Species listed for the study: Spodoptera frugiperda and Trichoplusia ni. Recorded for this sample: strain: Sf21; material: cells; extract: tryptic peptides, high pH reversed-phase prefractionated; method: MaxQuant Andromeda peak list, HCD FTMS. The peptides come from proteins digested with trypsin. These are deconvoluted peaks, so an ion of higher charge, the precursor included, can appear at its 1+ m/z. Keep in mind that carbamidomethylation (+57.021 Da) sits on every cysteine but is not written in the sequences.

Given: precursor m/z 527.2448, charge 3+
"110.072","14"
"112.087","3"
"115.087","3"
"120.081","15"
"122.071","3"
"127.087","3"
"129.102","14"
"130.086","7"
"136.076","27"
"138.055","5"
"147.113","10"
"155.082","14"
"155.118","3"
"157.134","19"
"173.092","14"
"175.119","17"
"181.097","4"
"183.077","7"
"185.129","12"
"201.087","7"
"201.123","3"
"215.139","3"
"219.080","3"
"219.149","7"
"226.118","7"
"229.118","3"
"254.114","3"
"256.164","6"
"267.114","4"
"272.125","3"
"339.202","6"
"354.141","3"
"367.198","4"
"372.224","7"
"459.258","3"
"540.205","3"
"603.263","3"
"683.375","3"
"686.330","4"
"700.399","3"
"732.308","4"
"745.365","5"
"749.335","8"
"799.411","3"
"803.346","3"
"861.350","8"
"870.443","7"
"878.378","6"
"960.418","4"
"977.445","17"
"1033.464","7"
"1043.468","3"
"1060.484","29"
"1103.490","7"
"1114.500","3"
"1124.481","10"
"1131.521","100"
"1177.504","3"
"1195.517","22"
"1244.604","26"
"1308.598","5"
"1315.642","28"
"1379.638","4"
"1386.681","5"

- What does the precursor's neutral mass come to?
  Taking the proton mass 1.00728 off the m/z and then multiplying by 3 gives 1578.713 Da.

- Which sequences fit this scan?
  EAALAM[+15.9949]VEEECRR
Est. probability: 99%

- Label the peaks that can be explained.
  {"y9-CH4SO": 1131.521, "y8-CH4SO": 1060.484, "y11-CH4SO": 1315.642, "y10-CH4SO": 1244.604, "y9": 1195.517, "y1": 175.119, "y7": 977.445, "a2": 173.092, "y8": 1124.481, "y5": 749.335, "y6-NH3": 861.350, "b2-H2O": 183.077, "b2": 201.087, "y6": 878.378, "int(AAL)": 256.164, "y10": 1308.598, "y12-CH4SO": 1386.681, "y5-NH3": 732.308, "y11": 1379.638, "b4-H2O": 367.198, "b3": 272.125, "imm(R-NH3)": 112.087, "y4-NH3": 603.263, "b3-H2O": 254.114, "y9-H2O": 1177.504}

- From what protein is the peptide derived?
  Pre-mRNA-splicing factor SPF27 (SFRICE_009170, A0A2H1WFY7, Spodoptera frugiperda), residues 24 to 36 (not unique: other genes encoding it, 2).

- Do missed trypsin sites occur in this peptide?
  Count: 1. Location: after R12.

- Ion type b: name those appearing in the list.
  b2 and b3.

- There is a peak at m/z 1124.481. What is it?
  m/z 1124.481: y8, the last 8 residues (MVEEECRR), charge 1+.